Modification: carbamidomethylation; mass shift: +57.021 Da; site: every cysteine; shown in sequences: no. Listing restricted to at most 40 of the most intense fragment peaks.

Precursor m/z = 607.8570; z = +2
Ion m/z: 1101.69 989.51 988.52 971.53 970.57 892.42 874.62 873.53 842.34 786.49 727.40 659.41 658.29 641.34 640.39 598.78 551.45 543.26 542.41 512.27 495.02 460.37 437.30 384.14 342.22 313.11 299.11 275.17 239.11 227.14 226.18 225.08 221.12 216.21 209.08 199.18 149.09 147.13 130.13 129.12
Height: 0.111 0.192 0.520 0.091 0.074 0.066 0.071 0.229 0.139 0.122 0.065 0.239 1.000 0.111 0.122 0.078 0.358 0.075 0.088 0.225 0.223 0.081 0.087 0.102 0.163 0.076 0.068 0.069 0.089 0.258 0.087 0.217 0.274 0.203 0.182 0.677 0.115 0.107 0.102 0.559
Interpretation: ILDSKPTANKK
ID confidence: confident
Mods: none; Precursor mass error: -3.0 ppm; Intensity explained: 75%; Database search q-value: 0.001; From protein: Coronin-1C (CORO1C, Q9ULV4); Position in protein: 409-419; Protein's organism: Homo sapiens; Observed mass: 1213.699 Da; Residues the ladder does not order: P6-T7, A8-N9
Identified fragments: {"y6+": 658.29, "a2+": 199.18, "y1-H2O+": 129.12, "y9+": 988.52, "y10++": 551.45, "b2+": 227.14, "y6+ isotope": 659.41, "y8+": 873.53, "y9++": 495.02, "y9+ isotope": 989.51, "b2-H2O+": 209.08, "b3+": 342.22, "y7+": 786.49, "y6-H2O+": 640.39, "y10+": 1101.69, "y1+": 147.13, "y9-NH3+": 971.53, "y10-H2O++": 542.41, "y8++": 437.30, "y4+": 460.37, "parent-H2O++": 598.78, "y9-H2O+": 970.57, "y8+ isotope": 874.62, "y2+": 275.17, "a7+": 727.40}

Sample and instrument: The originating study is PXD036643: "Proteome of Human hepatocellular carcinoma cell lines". The origin of the sample is Homo sapiens. Conditions of this sample: run type: fraction series; strain: HCCLM3; material: cultured cells; health: hepatocellular carcinoma; medium: DMEM with 10% fetal bovine serum; extract: whole-cell lysate tryptic peptides, high-pH reversed-phase fractionated; fraction: 4. Protease: trypsin. The peptide ions were fragmented by HCD; the mass spectrometer was Q Exactive HF. Fragment m/z values are accurate only to about 0.5.